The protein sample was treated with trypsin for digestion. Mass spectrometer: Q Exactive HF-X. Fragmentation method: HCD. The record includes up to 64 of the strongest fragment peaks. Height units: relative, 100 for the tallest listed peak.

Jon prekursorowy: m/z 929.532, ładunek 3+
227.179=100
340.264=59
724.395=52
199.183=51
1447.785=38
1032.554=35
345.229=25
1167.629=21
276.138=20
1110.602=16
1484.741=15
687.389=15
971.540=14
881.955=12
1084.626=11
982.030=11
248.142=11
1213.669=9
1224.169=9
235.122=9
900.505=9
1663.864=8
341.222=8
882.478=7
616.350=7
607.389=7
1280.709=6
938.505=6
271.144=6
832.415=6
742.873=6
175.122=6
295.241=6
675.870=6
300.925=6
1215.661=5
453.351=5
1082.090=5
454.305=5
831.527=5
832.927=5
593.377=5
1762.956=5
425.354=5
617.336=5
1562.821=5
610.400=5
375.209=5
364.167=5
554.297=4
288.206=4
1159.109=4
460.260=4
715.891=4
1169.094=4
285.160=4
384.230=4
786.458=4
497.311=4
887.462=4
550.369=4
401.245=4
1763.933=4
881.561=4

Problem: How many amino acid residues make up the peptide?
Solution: Number of residues: 27.

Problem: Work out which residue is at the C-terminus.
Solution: Arginine, symbol R.

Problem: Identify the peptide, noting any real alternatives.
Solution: ILLLNGVTSIVTDPHEIANVAGVDGIR - 99%

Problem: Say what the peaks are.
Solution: 175.122 [y1]; 199.183 [a2]; 227.179 [b2]; 235.122 [int PH]; 271.144 [int NGV]; 285.160 [int LNG]; 288.206 [y2]; 340.264 [b3]; 341.222 [int LLN]; 345.229 [y3]; 364.167 [int PHE]; 384.230 [int LNGV]; 401.245 [int VTSI]; 425.354 [a4]; 453.351 [b4]; 460.260 [y4]; 550.369 [b5-NH3]; 607.389 [b6-NH3]; 616.350 [y6]; 675.870 [y13++]; 687.389 [y7]; 724.395 [y14++]; 786.458 [y8]; 900.505 [y9]; 938.505 [y18++]; 971.540 [y10]; 982.030 [y19++]; 1032.554 [y20++]; 1082.090 [y21++]; 1084.626 [y11]; 1110.602 [y22++]; 1159.109 [y23-NH3++]; 1167.629 [y23++]; 1213.669 [y12]; 1215.661 [y24-NH3++]; 1224.169 [y24++]; 1280.709 [y25++]; 1447.785 [y14]; 1562.821 [y15]; 1663.864 [y16]

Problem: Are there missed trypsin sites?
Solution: No site was missed.

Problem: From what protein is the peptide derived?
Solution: Adenine deaminase (adeC, A0A2X0QK77, Brochothrix thermosphacta), residues 94 to 120; number of other genes with the same peptide: 1.

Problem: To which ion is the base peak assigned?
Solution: That peak, m/z 227.179, is b2: the first 2 residues (IL), charge 1+.

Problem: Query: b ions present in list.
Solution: b2, b3 and b4.